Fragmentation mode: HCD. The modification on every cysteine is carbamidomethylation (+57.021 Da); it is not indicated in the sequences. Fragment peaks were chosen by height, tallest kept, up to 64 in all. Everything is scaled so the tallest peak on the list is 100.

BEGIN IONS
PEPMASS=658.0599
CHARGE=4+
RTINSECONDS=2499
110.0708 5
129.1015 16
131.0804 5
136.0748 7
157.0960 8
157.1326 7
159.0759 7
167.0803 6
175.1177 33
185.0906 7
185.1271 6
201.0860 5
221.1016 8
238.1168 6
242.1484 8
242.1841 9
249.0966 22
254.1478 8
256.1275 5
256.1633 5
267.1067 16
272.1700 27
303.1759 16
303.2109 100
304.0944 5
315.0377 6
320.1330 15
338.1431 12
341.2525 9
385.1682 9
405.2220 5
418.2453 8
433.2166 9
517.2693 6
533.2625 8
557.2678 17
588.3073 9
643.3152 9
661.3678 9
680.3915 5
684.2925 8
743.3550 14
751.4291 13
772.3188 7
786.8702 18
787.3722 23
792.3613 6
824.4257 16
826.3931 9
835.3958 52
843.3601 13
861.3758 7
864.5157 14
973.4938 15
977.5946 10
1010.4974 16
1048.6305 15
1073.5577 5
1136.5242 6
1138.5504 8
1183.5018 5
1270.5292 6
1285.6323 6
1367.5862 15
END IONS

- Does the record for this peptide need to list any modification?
  No modification to report.

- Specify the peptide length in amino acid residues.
  Length: 22 residues.

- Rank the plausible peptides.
  * TLQCEASAVPSAEFQWYKDDKR: confident, 99%

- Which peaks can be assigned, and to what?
  - 131.08: int. AS-CO
- 136.07: Y immonium
- 157.10: int. PS-CO
- 159.08: int. AS
- 167.08: int. PS-H2O
- 175.12: y1
- 185.09: int. PS
- 201.09: int. EA
- 238.12: int. PSA-H2O
- 242.15: int. LQ
- 256.13: int. PSA
- 303.21: y2
- 385.17: int. PSAE
- 418.25: y3
- 533.26: y4
- 557.27: y13(3+)
- 643.32: y9(2+)
- 661.37: y5
- 743.36: y11(2+)
- 772.32: b7-H2O
- 786.87: y12(2+)
- 787.37: y12(2+) iso1
- 824.43: y6
- 826.39: y13-H2O(2+)
- 835.40: y13(2+)
- 843.36: b8-H2O
- 861.38: b8
- 1010.50: y7
- 1138.55: y8
- 1285.63: y9

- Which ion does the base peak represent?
  The ion y2 gives the peak at m/z 303.2109; it corresponds to the last 2 residues (KR), charge 1+.

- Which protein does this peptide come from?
  Neurotrimin (NTM, Q9P121), residues 240 to 261.

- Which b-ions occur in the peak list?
  b8.

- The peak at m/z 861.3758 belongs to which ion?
  What appears at m/z 861.3758 is b8, namely the first 8 residues (TLQCEASA), charge 1+.